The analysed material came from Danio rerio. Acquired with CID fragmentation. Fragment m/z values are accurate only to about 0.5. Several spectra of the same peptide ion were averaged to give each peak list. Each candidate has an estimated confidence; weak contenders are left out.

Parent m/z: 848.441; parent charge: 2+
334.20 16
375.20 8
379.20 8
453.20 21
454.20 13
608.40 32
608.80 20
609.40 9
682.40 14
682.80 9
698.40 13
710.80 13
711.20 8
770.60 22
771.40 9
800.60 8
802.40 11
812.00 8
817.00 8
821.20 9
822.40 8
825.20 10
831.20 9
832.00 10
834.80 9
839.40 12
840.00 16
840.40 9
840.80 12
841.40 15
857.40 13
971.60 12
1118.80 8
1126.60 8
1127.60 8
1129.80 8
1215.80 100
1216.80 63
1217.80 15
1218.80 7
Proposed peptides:
1. LYGFPFNSPAQVVEK (99%)
Modified residues: none; Chemical formula: C81H118N18O22; Calculated mass: 1694.8668 Da; Intensity explained: 50%; Order not fixed by the main ion series: L1-G3, P9-V12, V13-K15
Marked peaks:
b3+	334.20
y3+	375.20
a4+	453.20
y11++	608.40
y7+	770.60
y7+ M+1	771.40
y8+	857.40
y9+	971.60
y10+	1118.80
y11+	1215.80
y11+ M+1	1216.80